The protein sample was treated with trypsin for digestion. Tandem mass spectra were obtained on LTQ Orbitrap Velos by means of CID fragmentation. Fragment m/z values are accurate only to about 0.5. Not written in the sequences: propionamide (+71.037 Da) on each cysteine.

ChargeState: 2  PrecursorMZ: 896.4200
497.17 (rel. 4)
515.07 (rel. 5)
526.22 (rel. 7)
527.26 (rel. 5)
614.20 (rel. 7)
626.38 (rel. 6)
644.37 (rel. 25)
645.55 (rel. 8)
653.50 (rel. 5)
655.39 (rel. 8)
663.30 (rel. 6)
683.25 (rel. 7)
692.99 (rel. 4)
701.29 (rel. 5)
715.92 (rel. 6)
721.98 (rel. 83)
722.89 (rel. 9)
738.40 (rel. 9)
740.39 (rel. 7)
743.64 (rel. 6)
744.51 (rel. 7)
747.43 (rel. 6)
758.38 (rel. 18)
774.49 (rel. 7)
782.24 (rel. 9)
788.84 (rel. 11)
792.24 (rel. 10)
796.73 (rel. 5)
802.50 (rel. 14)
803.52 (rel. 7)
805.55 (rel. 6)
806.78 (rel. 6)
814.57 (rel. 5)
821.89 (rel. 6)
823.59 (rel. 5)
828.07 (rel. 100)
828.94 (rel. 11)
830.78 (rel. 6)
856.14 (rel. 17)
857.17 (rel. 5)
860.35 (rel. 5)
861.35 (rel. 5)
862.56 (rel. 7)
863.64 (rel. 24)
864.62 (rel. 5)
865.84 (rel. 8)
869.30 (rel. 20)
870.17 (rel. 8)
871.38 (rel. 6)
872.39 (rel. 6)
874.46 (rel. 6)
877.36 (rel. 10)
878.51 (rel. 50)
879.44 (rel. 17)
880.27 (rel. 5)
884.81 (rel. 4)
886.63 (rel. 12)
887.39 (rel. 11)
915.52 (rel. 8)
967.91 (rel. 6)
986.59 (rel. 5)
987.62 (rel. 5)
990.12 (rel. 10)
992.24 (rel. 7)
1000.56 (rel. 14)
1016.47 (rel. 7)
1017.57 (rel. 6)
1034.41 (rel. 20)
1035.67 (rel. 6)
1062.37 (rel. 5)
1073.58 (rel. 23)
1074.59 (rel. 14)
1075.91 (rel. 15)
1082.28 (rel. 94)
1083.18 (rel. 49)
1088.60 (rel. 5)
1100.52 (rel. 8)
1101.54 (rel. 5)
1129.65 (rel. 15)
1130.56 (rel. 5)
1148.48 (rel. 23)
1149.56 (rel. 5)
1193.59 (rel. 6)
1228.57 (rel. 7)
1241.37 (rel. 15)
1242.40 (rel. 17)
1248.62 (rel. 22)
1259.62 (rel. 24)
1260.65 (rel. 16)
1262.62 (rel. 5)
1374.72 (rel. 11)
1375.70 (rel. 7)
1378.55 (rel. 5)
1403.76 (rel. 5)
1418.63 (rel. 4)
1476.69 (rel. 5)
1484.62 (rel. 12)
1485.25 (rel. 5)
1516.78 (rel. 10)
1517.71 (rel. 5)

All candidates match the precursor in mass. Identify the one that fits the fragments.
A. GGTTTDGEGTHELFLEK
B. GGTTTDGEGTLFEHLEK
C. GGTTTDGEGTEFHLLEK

Answer: B, GGTTTDGEGTLFEHLEK.

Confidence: 99%
Peak labels: 526.22 (y4); 655.39 (y5); 802.50 (y6); 915.52 (y7); 1016.47 (y8); 1073.58 (y9); 1259.62 (y11); 1374.72 (y12); 738.40 (y13++); 788.84 (y14++); 877.36 (b10); 1403.76 (b14); 1516.78 (b15); 701.29 (b8-H2O); 758.38 (b9-H2O); 1248.62 (b13-H2O); 803.52 (y6 13C); 1074.59 (y9 13C); 1260.65 (y11 13C); 1517.71 (b15 13C)